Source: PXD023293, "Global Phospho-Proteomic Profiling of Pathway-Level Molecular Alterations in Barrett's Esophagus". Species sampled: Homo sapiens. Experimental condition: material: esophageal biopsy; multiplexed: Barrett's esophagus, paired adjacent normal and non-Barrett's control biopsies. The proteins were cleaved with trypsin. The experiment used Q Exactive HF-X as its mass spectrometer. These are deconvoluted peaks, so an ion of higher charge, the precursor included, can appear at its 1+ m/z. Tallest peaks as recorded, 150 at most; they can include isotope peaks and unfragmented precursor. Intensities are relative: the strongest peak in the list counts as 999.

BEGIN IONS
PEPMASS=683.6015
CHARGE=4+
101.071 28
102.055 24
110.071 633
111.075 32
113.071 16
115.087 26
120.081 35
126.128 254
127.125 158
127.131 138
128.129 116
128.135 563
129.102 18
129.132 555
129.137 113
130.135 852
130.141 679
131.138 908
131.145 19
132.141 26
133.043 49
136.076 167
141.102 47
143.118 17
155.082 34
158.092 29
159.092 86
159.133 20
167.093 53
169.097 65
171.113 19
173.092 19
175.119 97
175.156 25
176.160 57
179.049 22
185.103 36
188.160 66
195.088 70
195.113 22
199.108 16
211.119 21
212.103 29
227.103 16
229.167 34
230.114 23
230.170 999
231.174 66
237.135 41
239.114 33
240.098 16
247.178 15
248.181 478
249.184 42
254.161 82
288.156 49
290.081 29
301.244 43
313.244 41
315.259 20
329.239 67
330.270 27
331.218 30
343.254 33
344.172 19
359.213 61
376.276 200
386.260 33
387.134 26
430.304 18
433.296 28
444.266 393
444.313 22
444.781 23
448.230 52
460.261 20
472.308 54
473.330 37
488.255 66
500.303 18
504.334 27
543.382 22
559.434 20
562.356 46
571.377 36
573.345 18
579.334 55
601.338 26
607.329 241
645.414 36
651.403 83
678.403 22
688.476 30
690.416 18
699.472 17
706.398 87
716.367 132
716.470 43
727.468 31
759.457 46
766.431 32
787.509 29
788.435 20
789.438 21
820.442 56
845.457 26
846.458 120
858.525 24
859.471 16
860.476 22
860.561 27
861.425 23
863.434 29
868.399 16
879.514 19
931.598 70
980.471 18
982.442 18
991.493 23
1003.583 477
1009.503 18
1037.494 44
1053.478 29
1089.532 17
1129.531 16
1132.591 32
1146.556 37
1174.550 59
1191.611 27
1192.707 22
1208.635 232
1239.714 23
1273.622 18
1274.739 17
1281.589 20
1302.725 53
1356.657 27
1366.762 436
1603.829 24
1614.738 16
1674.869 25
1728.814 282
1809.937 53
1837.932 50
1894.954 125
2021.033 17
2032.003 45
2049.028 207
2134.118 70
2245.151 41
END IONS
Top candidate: (+229.16)-K(+229.16)EATDPRPC(+57.02)EVENAVESWR 0.90
Modified residues: a TMT 6/10/11-plex tag on the N-terminus, a TMT 6/10/11-plex tag on K1 and carbamidomethylation on C9; Elemental formula: C111[13C]8H189N31[15N]2O38S; Mass error: -1.2 ppm; Intensity explained: 49%; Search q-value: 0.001; Protein: F-actin-capping protein subunit alpha-2 (CAPZA2, P47755); Protein positions: 103-121; Neutral mass: 2730.377 Da
Labelled peaks: y1 at 175.119; y3 at 448.230; y7 at 861.425; y9 at 1089.532; y14 at 1728.814; b2 at 716.470; b3 at 787.509; b4++ at 444.781; b5 at 1003.583; y1-NH3 at 158.092; y2-NH3 at 344.172; y13-NH3 at 1614.738; b7-NH3 at 1239.714; a1 at 559.434; a2 at 688.476; immonium E at 102.055; immonium C(cam) at 133.043; immonium W at 159.092; intact tag at 230.170; reporter at 126.128; reporter at 127.125; reporter at 127.131; reporter at 128.129; reporter at 128.135; reporter at 129.132; reporter at 129.137; reporter at 130.135; reporter at 130.141; reporter at 131.138; reporter at 131.145; reporter isotope at 132.141; intact tag isotope at 231.174